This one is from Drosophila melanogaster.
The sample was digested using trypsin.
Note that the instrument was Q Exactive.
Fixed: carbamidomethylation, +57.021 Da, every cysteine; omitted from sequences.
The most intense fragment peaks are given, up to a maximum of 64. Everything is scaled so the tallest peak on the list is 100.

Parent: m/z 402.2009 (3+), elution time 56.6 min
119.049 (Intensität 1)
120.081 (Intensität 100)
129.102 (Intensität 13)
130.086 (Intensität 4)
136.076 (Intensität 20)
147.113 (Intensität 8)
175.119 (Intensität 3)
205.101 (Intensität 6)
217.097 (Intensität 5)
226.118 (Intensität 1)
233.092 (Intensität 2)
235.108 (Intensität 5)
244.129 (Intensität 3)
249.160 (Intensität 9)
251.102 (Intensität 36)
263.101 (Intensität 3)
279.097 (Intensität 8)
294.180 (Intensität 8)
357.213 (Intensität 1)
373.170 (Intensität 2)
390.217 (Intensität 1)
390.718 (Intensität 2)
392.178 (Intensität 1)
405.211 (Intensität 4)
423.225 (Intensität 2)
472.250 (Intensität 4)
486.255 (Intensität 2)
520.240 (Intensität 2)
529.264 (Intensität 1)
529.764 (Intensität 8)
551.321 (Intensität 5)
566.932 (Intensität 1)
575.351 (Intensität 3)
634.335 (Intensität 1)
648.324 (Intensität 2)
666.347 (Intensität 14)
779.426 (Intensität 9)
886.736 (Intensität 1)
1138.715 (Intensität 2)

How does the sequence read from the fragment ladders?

Neutral precursor mass: 1203.581 Da, from m/z 402.2009 at charge 3+.

y series, read from the C-terminus, beginning at water plus a proton (19.018):
y1 147.113: +128.095 = K
y2 294.180: +147.067 = F
y3 423.225: +129.045 = E
y4 551.321: +128.096 = K
y5 666.347: +115.026 = D
y6 779.426: +113.079 = L/I
Subtract the last y ion from the whole peptide (MH+): 425.16 = a gap of unknown composition

These steps get as far as [gap 425.16]LDKEFK, leaving the gaps open. Leu and Ile weigh the same, so both are written L.

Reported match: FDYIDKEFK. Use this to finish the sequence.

425.16: FDY, 425.159 by calculation
Peptide mass: 1203.581 Da (calculated).

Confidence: 0.99
Ions assigned: 147.113: y1; 294.180: y2; 423.225: y3; 551.321: y4; 666.347: y5; 779.426: y6; 390.217: y6^2; 529.264: y8^2; 263.101: b2; 129.102: y1-H2O; 130.086: y1-NH3; 405.211: y3-H2O; 648.324: y5-H2O; 235.108: a2; 244.129: int. DK; 251.102: int. DY-CO; 279.097: int. DY; 357.213: int. IDK; 373.170: int. DKE; 486.255: int. IDKE; 520.240: int. DKEF; 120.081: immonium F; 136.076: immonium Y